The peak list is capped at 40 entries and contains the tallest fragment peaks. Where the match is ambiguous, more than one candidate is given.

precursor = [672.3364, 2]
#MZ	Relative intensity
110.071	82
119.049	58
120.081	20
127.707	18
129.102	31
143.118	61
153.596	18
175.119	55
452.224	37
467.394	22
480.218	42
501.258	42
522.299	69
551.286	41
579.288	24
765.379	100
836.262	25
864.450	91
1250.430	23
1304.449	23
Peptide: GLDGHVQDLYAR (very likely, 90%)
Modifications: none | Calculated monoisotopic mass: 1342.6630 Da | Precursor error: -3.5 ppm | Matched intensity: 73% | Bonds covered: 5 of 11 | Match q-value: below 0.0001 | Protein: YhdP central domain-containing protein (NITMOv2_3250, A0A0K2GFA7) | Precursor neutral mass: 1342.658 Da
Fragment annotation:
- Imm-H, 110.071
- a2, 143.118
- y1, 175.119
- a5, 452.224
- b5, 480.218
- y8²⁺, 501.258
- y4, 522.299
- a6, 551.286
- b6, 579.288
- y6, 765.379
- y7, 864.450

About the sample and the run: Source species: Nitrospira moscoviensis. Protein cleavage by trypsin. MS used: Q Exactive.